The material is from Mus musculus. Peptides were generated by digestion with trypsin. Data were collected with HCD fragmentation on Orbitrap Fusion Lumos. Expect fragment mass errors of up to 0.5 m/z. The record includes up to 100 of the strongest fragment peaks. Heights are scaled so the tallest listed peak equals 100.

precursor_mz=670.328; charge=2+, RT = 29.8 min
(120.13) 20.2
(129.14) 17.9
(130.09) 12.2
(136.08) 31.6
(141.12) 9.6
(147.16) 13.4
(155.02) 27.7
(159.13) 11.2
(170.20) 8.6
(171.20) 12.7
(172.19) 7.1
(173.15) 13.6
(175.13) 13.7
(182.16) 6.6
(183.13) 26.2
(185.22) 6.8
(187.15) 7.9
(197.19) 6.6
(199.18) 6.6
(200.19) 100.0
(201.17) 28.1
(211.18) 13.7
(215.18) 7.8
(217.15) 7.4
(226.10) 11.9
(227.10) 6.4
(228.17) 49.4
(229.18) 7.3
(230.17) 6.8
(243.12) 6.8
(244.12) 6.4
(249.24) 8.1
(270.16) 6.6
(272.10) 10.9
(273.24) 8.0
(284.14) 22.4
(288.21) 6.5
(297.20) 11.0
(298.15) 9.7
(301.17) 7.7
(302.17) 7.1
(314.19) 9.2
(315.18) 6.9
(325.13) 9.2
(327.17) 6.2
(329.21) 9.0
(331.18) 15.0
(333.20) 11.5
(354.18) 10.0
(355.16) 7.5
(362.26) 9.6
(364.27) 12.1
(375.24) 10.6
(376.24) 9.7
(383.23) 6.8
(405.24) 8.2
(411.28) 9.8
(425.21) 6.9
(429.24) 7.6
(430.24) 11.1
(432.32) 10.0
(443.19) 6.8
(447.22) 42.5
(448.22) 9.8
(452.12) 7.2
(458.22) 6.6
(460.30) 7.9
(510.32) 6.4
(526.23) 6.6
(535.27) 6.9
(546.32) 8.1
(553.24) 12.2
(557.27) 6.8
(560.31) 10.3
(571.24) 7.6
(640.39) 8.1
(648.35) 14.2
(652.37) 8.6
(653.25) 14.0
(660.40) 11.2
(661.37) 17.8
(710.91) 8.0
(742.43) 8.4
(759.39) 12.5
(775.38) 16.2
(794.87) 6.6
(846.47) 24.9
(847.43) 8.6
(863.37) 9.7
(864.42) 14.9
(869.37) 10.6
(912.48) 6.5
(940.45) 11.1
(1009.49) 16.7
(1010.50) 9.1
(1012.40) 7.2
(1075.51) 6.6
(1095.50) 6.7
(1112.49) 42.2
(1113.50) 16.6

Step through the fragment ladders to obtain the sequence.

Taking the precursor at m/z 670.328 with its charge of 2+, we get a neutral mass of 1338.641 Da.

y series read C-terminus first; origin at water plus a proton (19.018):
y1 147.16: +128.14 = K/Q
y2 333.20: +186.04 = W
y3 447.22: +114.02 = N
y4 560.31: +113.09 = L/I
y6 775.38: +215.07 = a gap (could be K/Q + S, or N + T, in either order)
y7 846.47: +71.09 = A
y8 1009.49: +163.02 = Y
y9 1112.49: +103.00 = C
From the end of the y ladder to the whole peptide (MH+): 227.16 = a gap (could be A + R, or K/Q + V, or L/I + N, in either order)

b series, read from the N-terminus, beginning at a proton (1.007):
b2 228.17: +227.16 = a gap (could be A + R, or K/Q + V, or L/I + N, in either order)
b3 331.18: +103.01 = C

Together the steps give {227.16}CYA{215.07}LNW(K/Q), with each open stretch written as its mass. L = Leu or Ile.

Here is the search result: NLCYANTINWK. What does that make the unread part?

NL accounts for the 227.16 gap (calc. 227.127).
NT accounts for the 215.07 gap (calc. 215.091).
Peptide mass: 1338.639 Da (calculated).

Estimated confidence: 99%
Explained peaks: 147.16: y1 +K, 333.20: y2 +W, 447.22: y3 +N, 560.31: y4 +I, 775.38: y6 +NT, 846.47: y7 +A, 1009.49: y8 +Y, 1112.49: y9 +C, 228.17: b2 +NL, 331.18: b3 +C, 129.14: y1-18, 429.24: y3-18, 430.24: y3-17, 1095.50: y9-17, 211.18: b2-17, 314.19: b3-17, 200.19: a2, 136.08: imm(Y), 159.13: imm(W), 448.22: y3 iso1, 847.43: y7 iso1, 1010.50: y8 iso1, 1113.50: y9 iso1